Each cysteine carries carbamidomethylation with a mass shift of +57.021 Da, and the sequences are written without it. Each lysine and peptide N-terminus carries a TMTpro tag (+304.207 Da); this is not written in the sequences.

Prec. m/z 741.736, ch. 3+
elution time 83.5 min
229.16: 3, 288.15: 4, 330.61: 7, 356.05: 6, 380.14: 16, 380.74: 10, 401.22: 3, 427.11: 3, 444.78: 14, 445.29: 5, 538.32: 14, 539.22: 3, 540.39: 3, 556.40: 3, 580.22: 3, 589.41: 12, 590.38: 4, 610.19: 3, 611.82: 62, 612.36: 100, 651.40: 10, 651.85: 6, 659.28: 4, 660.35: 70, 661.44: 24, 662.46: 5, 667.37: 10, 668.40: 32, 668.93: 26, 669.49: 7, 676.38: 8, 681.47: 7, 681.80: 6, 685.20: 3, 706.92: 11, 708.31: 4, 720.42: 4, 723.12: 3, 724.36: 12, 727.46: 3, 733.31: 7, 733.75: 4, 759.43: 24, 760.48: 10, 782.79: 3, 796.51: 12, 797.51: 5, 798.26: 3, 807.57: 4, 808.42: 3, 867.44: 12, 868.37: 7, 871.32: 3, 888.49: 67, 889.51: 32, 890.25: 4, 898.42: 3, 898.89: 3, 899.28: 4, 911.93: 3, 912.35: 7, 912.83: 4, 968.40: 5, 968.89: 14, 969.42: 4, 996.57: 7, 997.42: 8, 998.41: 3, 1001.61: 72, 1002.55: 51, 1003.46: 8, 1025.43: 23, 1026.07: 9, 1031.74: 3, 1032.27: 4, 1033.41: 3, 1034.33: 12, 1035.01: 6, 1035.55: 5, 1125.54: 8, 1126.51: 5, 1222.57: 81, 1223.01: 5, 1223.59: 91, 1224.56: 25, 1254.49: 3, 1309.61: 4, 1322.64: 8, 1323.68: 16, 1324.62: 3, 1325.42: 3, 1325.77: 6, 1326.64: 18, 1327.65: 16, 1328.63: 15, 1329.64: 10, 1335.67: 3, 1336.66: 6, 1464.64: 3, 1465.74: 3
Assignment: GLGGAVELPEEAEEHLLR (high, 99%)
Elemental formula: C91[13C]7H160N24[15N]2O32
Calculated monoisotopic mass: 2222.1868 Da
From protein: Replication-associated recombination protein A (KY5_1289c, A0A291Q480)
Position in protein: 196-213
Species: Streptomyces formicae
Assigned peaks:
1222.57 → y10
1001.61 → b8
660.35 → b5
888.49 → b7
611.82 → y10^2
1002.55 → b8 iso1
889.51 → b7 iso1
668.40 → y11^2
661.44 → b5 iso1
759.43 → b6
1025.43 → b17^2
538.32 → y4
444.78 → b7^2
968.89 → b16^2
589.41 → b4
867.44 → y7
724.36 → y12-NH3^2 or y12-H2O^2
796.51 → y6
760.48 → b6 iso1
667.37 → y5
1125.54 → y9
868.37 → y7 iso1
996.57 → y8
797.51 → y6 iso1
1126.51 → y9 iso1
288.15 → y2
590.38 → b4 iso1
539.22 → y4 iso1
911.93 → b15^2
1335.67 → y11
1465.74 → y12 iso1
1464.64 → y12
401.22 → y3

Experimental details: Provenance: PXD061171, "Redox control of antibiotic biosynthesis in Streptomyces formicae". The sample was taken from Streptomyces formicae. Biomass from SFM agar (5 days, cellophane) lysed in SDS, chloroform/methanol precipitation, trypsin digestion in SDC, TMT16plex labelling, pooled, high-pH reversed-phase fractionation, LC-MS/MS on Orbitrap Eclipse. Sample details: material: whole-cell biomass; medium: SFM agar; time: 5 days growth. The protease here was trypsin. Run on Orbitrap Eclipse, fragmented with CID. Fragment m/z values are accurate only to about 0.5.